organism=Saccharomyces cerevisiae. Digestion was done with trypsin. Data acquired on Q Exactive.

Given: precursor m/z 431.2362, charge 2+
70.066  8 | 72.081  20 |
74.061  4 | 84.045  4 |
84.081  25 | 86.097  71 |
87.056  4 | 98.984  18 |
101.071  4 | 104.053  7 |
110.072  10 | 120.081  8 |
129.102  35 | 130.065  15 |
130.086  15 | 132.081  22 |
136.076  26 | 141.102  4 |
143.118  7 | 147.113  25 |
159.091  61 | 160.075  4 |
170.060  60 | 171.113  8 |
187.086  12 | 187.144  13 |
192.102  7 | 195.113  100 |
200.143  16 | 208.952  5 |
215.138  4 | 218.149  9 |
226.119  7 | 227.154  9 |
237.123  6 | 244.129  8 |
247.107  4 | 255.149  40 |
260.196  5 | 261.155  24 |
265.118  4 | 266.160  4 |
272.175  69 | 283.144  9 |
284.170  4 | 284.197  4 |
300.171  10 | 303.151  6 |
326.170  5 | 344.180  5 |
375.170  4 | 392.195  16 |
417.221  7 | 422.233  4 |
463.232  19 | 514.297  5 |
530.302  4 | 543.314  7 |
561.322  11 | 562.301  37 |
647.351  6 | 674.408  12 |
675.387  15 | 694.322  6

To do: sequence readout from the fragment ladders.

The precursor's neutral mass is 860.458 Da, given m/z 431.2362 and charge 2+.

From the C-terminus, the y series, with water plus one proton (19.018) as its origin:
y1 147.113: +128.095 = K
y2 261.155: +114.042 = N
y3 392.195: +131.040 = M
y4 463.232: +71.037 = A
y5 562.301: +99.069 = V
y6 675.387: +113.086 = L/I
Final y -> MH+: 186.08 = W

The matched peptide is WIVAMNK, calculated mass 860.458 Da. The steps do not tell L from I, so the letters chosen there are not shown by the ladders.

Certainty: near certain, 99%
Explained peaks:
| m/z | ion |
|---|---|
| 147.113 | y1 |
| 261.155 | y2 |
| 392.195 | y3 |
| 463.232 | y4 |
| 562.301 | y5 |
| 675.387 | y6 |
| 300.171 | b2 |
| 129.102 | y1-H2O |
| 130.086 | y1-NH3 |
| 244.129 | y2-NH3 |
| 375.170 | y3-NH3 |
| 272.175 | a2 |
| 422.233 | parent-H2O^2 |
| 143.118 | internal VA-CO |
| 171.113 | internal VA |
| 284.197 | internal IVA |
| 72.081 | imm. V |
| 84.081 | imm. K-NH3 |
| 86.097 | imm. L/I |
| 87.056 | imm. N |
| 104.053 | imm. M |
| 159.091 | imm. W |